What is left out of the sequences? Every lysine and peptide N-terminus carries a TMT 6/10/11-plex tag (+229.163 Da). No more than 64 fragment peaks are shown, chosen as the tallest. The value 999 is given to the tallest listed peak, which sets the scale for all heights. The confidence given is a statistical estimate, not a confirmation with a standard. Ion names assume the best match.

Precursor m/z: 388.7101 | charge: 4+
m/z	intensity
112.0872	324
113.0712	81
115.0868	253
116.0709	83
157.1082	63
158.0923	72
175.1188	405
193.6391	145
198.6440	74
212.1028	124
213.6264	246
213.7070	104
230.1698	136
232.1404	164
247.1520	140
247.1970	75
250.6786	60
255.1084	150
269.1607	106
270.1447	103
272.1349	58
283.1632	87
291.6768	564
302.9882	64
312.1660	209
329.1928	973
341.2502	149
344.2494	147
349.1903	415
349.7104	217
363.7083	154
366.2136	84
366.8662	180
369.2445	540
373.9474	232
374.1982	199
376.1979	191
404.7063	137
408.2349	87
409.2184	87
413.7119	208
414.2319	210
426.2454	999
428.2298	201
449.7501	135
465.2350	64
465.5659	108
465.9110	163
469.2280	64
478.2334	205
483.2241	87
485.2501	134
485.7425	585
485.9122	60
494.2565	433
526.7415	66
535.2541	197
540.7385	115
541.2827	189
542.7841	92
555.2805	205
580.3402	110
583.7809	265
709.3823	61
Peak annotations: 175.1188 [y1 +R]; 232.1404 [y2 +G]; 329.1928 [y3 +P]; 426.2454 [y4 +P]; 213.6264 [y4^2+]; 291.6768 [y5^2+ +R]; 349.1903 [y6^2+ +D]; 413.7119 [y7^2+ +E]; 478.2334 [y8^2+ +E]; 535.2541 [y9^2+ +N]; 583.7809 [y10^2+ +P]; 193.6391 [b1^2+ +R]; 363.7083 [b4^2+ +PNE]; 428.2298 [b5^2+ +E]; 485.7425 [b6^2+ +D]; 376.1979 [b7^3+ +R]; 157.1082 [y1-H2O]; 158.0923 [y1-NH3]; 312.1660 [y3-NH3]; 408.2349 [y4-H2O]; 409.2184 [y4-NH3]; 283.1632 [y5-NH3^2+]; 404.7063 [y7-H2O^2+]; 469.2280 [y8-H2O^2+]; 526.7415 [y9-NH3^2+]; 580.3402 [b3-NH3]; 709.3823 [b4-NH3]; 555.2805 [b7-NH3^2+]; 212.1028 [internal-PN]; 272.1349 [internal-DR]; 112.0872 [imm. R-NH3]; 230.1698 [tag ion]
Sequence: RPNEEDRPPGR 0.99
Molecular formula: C61[13C]4H107N22[15N]O21; Theoretical neutral mass: 1550.8116 Da; Error: -0.2 ppm; Matched intensity: 62%; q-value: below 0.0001; Source protein: Junctional sarcoplasmic reticulum protein 1 (JSRP1, A0A3Q2L7Y3); Protein positions: 306-316; Observed mass: 1550.811 Da

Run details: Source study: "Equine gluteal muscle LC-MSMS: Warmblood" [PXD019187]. In terms of species, the sample is from Equus caballus. Protein digestion was performed with trypsin. Acquired on Q Exactive HF.